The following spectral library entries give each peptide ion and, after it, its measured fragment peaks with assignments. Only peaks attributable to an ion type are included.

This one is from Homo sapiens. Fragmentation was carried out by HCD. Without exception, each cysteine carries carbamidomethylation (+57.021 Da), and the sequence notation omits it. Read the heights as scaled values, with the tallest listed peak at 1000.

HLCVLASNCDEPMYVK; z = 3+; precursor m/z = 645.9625
(133.043 158) C(cam) immonium
(136.076 91) Y immonium
(141.067 77) internal AS-H2O
(147.113 412) y1
(159.077 82) internal AS
(223.155 122) a2
(229.101 92) internal PM
(246.181 310) y2
(251.150 295) b2
(276.067 94) internal CD
(312.170 268) b5²⁺
(392.162 140) internal PMY
(393.172 124) b3-H2O
(409.245 139) y3
(411.181 246) b3
(491.230 106) internal PMYV
(510.250 773) b4
(540.286 113) y4
(595.338 75) a5
(623.333 762) b5
(637.339 1000) y5
(694.372 473) b6
(748.368 276) y6-H2O
(763.389 119) b7-H2O
(877.433 93) b8-H2O
(881.405 423) y7
(1242.523 99) y10
Est. probability: 99%